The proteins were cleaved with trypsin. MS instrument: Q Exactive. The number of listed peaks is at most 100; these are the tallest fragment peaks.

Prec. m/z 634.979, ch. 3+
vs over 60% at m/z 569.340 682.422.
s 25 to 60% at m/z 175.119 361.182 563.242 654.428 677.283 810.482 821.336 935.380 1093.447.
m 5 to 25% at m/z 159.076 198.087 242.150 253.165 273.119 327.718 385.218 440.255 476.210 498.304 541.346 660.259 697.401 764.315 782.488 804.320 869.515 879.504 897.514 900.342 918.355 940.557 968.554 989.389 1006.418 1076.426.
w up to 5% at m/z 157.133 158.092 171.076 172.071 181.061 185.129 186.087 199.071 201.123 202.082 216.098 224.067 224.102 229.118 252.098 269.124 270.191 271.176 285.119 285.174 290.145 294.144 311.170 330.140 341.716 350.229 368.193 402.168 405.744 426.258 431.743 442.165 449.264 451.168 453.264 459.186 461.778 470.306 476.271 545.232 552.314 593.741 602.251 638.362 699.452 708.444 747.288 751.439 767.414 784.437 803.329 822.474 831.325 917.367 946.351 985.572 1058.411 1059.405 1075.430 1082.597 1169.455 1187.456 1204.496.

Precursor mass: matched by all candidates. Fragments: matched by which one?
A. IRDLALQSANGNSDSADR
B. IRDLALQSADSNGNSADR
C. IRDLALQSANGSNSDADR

(C)
b and y ions matched in the spectrum: 22 for A, 18 for B and 24 for C.

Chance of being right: 0.99
Peak annotations:
- b(5), 569.340
- b(6), 682.422
- y(9), 935.380
- y(8), 821.336
- y(3), 361.182
- y(1), 175.119
- b(7), 810.482
- y(6), 677.283
- y(11), 1093.447
- a(6), 654.428
- y(5), 563.242
- y(7), 764.315
- y(9)-NH3, 918.355
- b(8)-H2O, 879.504
- y(11)-NH3, 1076.426
- y(4), 476.210
- b(8), 897.514
- y(10), 1006.418
- b(8)-H2O^2, 440.255
- a(5), 541.346
- b(9), 968.554
- internal-QS-H2O, 198.087
- b(4), 498.304
- a(9), 940.557
- y(10)-NH3, 989.389
- b(3), 385.218
- a(7), 782.488
- y(6)-NH3, 660.259
- a(8), 869.515
- internal-LQ, 242.150
- y(2)-NH3, 273.119
- internal-SA, 159.076
- b(2)-NH3, 253.165
- y(2), 290.145
- b(6)^2, 341.716
- b(8)^2, 449.264
- b(2), 270.191
- internal-NG, 172.071
- y(9)-H2O, 917.367
- b(7)^2, 405.744
- y(8)-H2O, 803.329
- y(11)-H2O, 1075.430
- b(5)-NH3, 552.314
- a(4), 470.306
- y(12)-H2O^2, 602.251
- internal-QS, 216.098
- y(4)-NH3, 459.186
- b(3)-NH3, 368.193
- y(1)-NH3, 158.092
- internal-AN, 186.087
- b(10), 1082.597
- internal-SN, 202.082
- internal-LA-CO, 157.133
- y(6)-H2O^2, 330.140
- internal-LA, 185.129
- y(8)-H2O^2, 402.168
- y(7)-NH3, 747.288
- internal-DL-CO, 201.123
- y(5)-H2O, 545.232
- internal-DL, 229.118
- b(5)^2, 285.174
- b(9)-NH3^2, 476.271